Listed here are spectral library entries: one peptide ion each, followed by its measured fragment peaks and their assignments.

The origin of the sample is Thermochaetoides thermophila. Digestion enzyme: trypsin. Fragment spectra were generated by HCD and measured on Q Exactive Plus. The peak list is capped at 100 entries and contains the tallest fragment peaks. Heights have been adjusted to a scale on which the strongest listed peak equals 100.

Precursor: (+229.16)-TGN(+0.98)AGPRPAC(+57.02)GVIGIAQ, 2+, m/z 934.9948
[103.887, 3]
[103.892, 2]
[103.943, 3]
[103.948, 2]
[103.999, 2]
[147.076, 11] = y1
[151.857, 2]
[151.969, 1]
[169.096, 1] = int. PA
[173.149, 1]
[173.463, 5]
[173.473, 2]
[176.159, 3]
[201.086, 3] = y2-17
[218.113, 16] = y2
[230.170, 15] = cleaved tag
[248.180, 3]
[303.222, 3] = a1
[331.217, 9] = b1
[376.275, 2]
[382.218, 2] = int. AGPR
[386.148, 2] = int. PAC(+57.02)G
[388.240, 4] = b2
[405.265, 2]
[406.249, 12]
[431.280, 4]
[433.295, 4]
[457.221, 2]
[485.217, 2] = int. PAC(+57.02)GV
[502.263, 2]
[503.265, 100] = b3
[574.302, 6] = b4
[581.294, 2]
[598.294, 2] = b10-17^2+
[606.802, 1] = b10^2+
[626.799, 4] = b11-17^2+
[631.324, 3] = b5
[635.312, 3] = b11^2+
[655.320, 2]
[670.850, 9]
[684.847, 12] = b12^2+
[727.393, 6]
[741.390, 12] = b13^2+
[747.901, 2]
[755.899, 2]
[761.396, 2]
[769.401, 2]
[769.900, 40] = b14^2+
[812.444, 17]
[817.440, 1]
[826.443, 33] = b15^2+
[839.437, 3]
[839.961, 2]
[840.467, 3]
[847.966, 3]
[848.463, 3]
[861.960, 23] = b16^2+
[867.450, 7] = b7-17
[870.965, 6]
[881.529, 2]
[882.039, 2]
[884.477, 4] = b7
[902.976, 5]
[903.465, 2]
[912.489, 2]
[912.987, 4]
[925.990, 6] = p-18^2+
[926.487, 14] = p-17^2+
[951.517, 2]
[979.515, 2]
[985.510, 2] = y10
[1035.540, 2] = b9-17
[1036.531, 5]
[1121.622, 5]
[1149.616, 3]
[1192.662, 2]
[1193.656, 2]
[1220.650, 4]
[1238.664, 4] = y12
[1252.585, 3] = b11-17
[1295.682, 5] = y13
[1340.685, 5]
[1349.701, 4] = y14-17
[1351.665, 3] = b12-17
[1366.724, 57] = y14
[1369.696, 3]
[1392.705, 1]
[1435.739, 3]
[1453.775, 4]
[1463.746, 2]
[1464.735, 3] = b13-17
[1465.757, 2]
[1481.757, 4]
[1482.768, 4]
[1521.759, 2] = b14-17
[1538.780, 6] = b14
[1540.765, 2]
[1623.876, 3]
[1639.817, 1]
[1711.852, 4]
How sure: near certain

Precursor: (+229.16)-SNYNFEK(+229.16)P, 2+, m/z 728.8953
[110.071, 13]
[120.080, 10] = F immonium
[136.075, 8] = Y immonium
[141.102, 5]
[149.512, 4]
[149.519, 4]
[149.531, 5]
[149.537, 11]
[149.543, 15]
[149.549, 12]
[149.556, 45]
[149.563, 14]
[149.570, 15]
[149.576, 10]
[149.582, 5]
[149.594, 4]
[149.601, 5]
[169.097, 6]
[173.149, 5]
[173.464, 14]
[173.473, 5]
[175.118, 10]
[176.159, 12]
[186.123, 5]
[188.159, 4]
[230.170, 93] = cleaved tag
[248.180, 51]
[270.108, 5]
[289.206, 6] = a1
[317.201, 14] = b1
[329.238, 7]
[376.275, 22]
[384.150, 5]
[403.249, 6] = a2
[431.244, 16] = b2
[447.312, 16]
[473.327, 46] = y2
[487.305, 5]
[566.313, 8] = a3
[594.309, 9] = b3
[598.265, 4]
[602.370, 8] = y3
[611.334, 5]
[621.335, 5]
[629.384, 6]
[630.296, 6]
[649.934, 6]
[656.867, 4]
[657.365, 30]
[662.294, 8]
[662.856, 5] = b7-17^2+
[670.863, 8]
[671.362, 75] = b7^2+
[680.367, 49]
[682.377, 17]
[682.712, 10]
[683.043, 4]
[708.348, 19] = b4
[715.066, 4]
[715.401, 8]
[715.731, 6]
[718.839, 4]
[719.888, 18] = p-18^2+
[720.382, 41] = p-17^2+
[748.420, 6] = int. NFEK(+229.16)
[749.438, 19] = y4
[753.429, 9]
[754.358, 5]
[787.368, 6]
[803.905, 5]
[827.425, 8] = a5
[847.388, 5]
[855.419, 18] = b5
[863.484, 14] = y5
[865.422, 6]
[928.056, 4]
[934.439, 6]
[945.478, 13]
[956.463, 8] = a6
[984.460, 40] = b6
[1001.480, 21]
[1013.604, 6]
[1023.064, 5]
[1025.529, 5]
[1026.539, 14] = y6
[1084.561, 4]
[1112.552, 8]
[1140.596, 11] = y7
[1156.598, 8]
[1166.580, 6]
[1167.566, 5]
[1183.592, 12]
[1184.592, 38]
[1202.608, 5]
[1209.607, 4]
[1227.616, 13]
[1281.632, 8]
[1282.625, 14]
[1298.656, 35]
[1299.654, 100]
How sure: near certain

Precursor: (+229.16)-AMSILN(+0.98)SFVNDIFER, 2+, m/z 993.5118
[110.390, 5]
[110.394, 2]
[110.445, 7]
[110.450, 3]
[110.501, 4]
[110.506, 2]
[120.080, 8] = F immonium
[125.172, 3]
[125.283, 2]
[158.092, 2] = y1-17
[173.149, 3]
[173.463, 5]
[173.473, 3]
[175.118, 29] = y1
[230.076, 2] = int. ND
[230.169, 37] = cleaved tag
[269.124, 4]
[273.211, 16] = a1
[277.117, 3] = int. FE
[287.134, 4] = y2-17
[301.206, 36] = b1
[304.161, 3] = y2
[312.154, 4]
[329.145, 4] = int. VND
[343.160, 2] = int. NDI
[383.191, 2]
[404.252, 9] = a2
[429.301, 2]
[432.246, 28] = b2
[434.202, 7] = y3-17
[451.229, 8] = y3
[457.296, 7]
[476.214, 2] = int. FVND
[491.284, 8] = a3
[496.274, 3]
[501.267, 6] = b3-18
[519.278, 49] = b3
[563.246, 2]
[564.312, 61] = y4
[586.359, 2]
[604.367, 17] = a4
[614.352, 8] = b4-18
[632.363, 46] = b4
[662.315, 2] = y5-17
[676.344, 2]
[678.274, 3]
[679.338, 4] = y5
[693.377, 14]
[710.438, 5]
[711.864, 3]
[717.454, 4] = a5
[745.446, 40] = b5
[762.470, 3]
[763.458, 8]
[764.406, 6]
[776.357, 4] = y6-17
[791.356, 3]
[793.380, 5] = y6
[839.482, 6]
[860.473, 70] = b6
[877.501, 7]
[892.452, 4] = y7
[922.515, 2]
[929.492, 5] = b7-18
[932.505, 5]
[940.528, 8]
[947.505, 14] = b7
[984.507, 10] = p-18^2+
[985.005, 15] = p-17^2+
[1005.558, 8]
[1009.552, 3]
[1039.518, 7] = y8
[1043.535, 2]
[1066.572, 2] = a8
[1076.562, 3] = b8-18
[1094.572, 12] = b8
[1108.537, 4] = y9-18
[1118.640, 7]
[1126.550, 100] = y9
[1141.610, 9]
[1193.638, 6] = b9
[1195.555, 4]
[1196.570, 5]
[1223.566, 4] = y10-18
[1224.555, 8] = y10-17
[1231.730, 3]
[1241.577, 42] = y10
[1307.692, 3] = b10
[1345.772, 4]
[1354.661, 20] = y11
[1422.710, 16] = b11
[1467.741, 6] = y12
[1535.785, 3] = b12
[1554.777, 8] = y13
[1555.779, 10] = y13 iso1
[1685.821, 5] = y14
[1686.824, 5] = y14 iso1
[1811.895, 2] = b14
[1828.895, 3]
[1831.893, 7]
How sure: near certain